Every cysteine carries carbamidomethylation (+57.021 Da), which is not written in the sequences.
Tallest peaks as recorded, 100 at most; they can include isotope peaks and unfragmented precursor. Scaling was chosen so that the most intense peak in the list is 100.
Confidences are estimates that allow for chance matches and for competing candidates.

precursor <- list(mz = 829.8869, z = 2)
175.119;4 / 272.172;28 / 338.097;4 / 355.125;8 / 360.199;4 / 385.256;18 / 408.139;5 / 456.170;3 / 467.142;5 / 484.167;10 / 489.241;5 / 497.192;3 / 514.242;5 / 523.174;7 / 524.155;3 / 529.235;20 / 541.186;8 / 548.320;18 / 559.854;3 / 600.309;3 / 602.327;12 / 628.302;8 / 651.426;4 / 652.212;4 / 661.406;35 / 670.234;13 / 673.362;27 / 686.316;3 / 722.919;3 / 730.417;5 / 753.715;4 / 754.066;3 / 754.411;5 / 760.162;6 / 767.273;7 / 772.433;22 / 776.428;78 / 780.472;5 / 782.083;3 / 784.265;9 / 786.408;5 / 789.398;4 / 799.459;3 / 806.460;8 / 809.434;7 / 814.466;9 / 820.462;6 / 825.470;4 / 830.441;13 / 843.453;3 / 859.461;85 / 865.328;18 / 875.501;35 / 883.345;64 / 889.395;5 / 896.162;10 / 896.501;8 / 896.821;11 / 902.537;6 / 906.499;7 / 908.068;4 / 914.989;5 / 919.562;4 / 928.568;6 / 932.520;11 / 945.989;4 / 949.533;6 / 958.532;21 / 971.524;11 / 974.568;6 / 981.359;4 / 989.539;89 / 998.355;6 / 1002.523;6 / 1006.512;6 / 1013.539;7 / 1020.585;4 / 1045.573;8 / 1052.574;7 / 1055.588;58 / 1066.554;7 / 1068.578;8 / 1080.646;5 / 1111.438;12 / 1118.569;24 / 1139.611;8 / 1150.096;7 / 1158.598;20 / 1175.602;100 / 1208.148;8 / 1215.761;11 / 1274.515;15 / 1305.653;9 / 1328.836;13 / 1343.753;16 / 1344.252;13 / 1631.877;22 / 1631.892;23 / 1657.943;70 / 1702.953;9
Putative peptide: (-17.03)-QNEEGENVDLYIPR (prob. 0.99)
Mods: cyclisation to pyroglutamate on the N-terminus; Molecular formula: C71H107N19O27; Bonds covered: 11 of 13; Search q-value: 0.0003; Source protein: 40S ribosomal protein S21 (LOC112275640, A9RI12); Protein positions: 2-15; Observed mass: 1657.759 Da
Peak labels: y1 (175.119) | y2 (272.172) | y3 (385.256) | y4 (548.320) | y5 (661.406) | y6 (776.428) | y7 (875.501) | y8 (989.539) | y9 (1118.569) | y10 (1175.602) | b3 (355.125) | b4 (484.167) | b5 (541.186) | b6 (670.234) | b7 (784.265) | b8 (883.345) | b9 (998.355) | b10 (1111.438) | b11 (1274.515) | y8-H2O (971.524) | b3-NH3 (338.097) | b4-NH3 (467.142) | b5-H2O (523.174) | b5-NH3 (524.155) | b6-H2O (652.212) | b8-H2O (865.328) | a4 (456.170)

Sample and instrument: The sample originates from Physcomitrium patens. Proteins were subjected to digestion with trypsin. Source instrument: LTQ Orbitrap Velos.